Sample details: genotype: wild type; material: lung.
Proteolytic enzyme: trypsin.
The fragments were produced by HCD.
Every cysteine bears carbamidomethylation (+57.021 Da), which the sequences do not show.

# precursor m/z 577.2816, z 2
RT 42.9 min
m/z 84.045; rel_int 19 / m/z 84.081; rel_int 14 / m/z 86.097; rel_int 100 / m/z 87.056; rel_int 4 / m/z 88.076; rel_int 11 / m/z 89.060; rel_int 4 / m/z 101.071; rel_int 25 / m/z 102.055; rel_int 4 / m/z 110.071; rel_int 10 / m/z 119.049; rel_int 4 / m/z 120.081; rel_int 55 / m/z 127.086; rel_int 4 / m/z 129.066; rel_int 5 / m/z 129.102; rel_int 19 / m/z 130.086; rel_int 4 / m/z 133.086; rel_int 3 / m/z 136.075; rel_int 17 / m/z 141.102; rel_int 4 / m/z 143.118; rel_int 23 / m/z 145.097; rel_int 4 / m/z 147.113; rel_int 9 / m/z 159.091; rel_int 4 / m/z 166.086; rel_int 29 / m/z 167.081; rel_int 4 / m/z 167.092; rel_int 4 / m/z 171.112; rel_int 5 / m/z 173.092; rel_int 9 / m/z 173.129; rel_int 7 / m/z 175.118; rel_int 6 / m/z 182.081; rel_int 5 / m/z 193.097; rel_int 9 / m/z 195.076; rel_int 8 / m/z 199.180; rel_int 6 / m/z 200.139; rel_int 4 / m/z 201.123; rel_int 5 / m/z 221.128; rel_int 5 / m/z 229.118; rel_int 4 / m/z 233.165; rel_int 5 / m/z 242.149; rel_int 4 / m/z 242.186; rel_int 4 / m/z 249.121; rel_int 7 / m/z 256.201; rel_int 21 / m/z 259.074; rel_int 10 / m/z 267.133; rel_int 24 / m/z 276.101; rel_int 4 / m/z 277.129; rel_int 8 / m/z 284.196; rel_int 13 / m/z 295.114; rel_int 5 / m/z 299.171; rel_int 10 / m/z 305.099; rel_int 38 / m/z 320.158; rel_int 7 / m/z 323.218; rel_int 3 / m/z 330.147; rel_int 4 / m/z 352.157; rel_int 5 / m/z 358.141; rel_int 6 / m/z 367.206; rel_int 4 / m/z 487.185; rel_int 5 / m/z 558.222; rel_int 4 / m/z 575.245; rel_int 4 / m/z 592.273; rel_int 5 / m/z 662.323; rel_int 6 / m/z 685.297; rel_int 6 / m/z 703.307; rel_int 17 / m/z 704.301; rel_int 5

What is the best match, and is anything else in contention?
QM(+15.99)VEAQLATF [0.99]

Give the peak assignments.
E-H2O immonium = 84.045 | L/I immonium = 86.097 | a1 = 101.071 | E immonium = 102.055 | F immonium = 120.081 | int(AT-CO) = 145.097 | y1 = 166.086 | int(AT) = 173.092 | int(VE-CO) = 201.123 | int(VE) = 229.118 | int(QL) = 242.149 | y2-H2O = 249.121 | b2-NH3 = 259.074 | y2 = 267.133 | b2 = 276.101 | y3-H2O = 320.158 | b3-NH3 = 358.141 | b4-NH3 = 487.185 | b5-NH3 = 558.222 | b5 = 575.245 | b6-H2O = 685.297 | b6 = 703.307

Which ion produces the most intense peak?
m/z 86.097: L/I immonium, the immonium ion of leucine or isoleucine.

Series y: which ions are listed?
y1 and y2.

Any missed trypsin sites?
It has none.

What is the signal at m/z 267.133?
m/z: 267.133 | Ion: y2 | Description: the last 2 residues (TF), charge 1+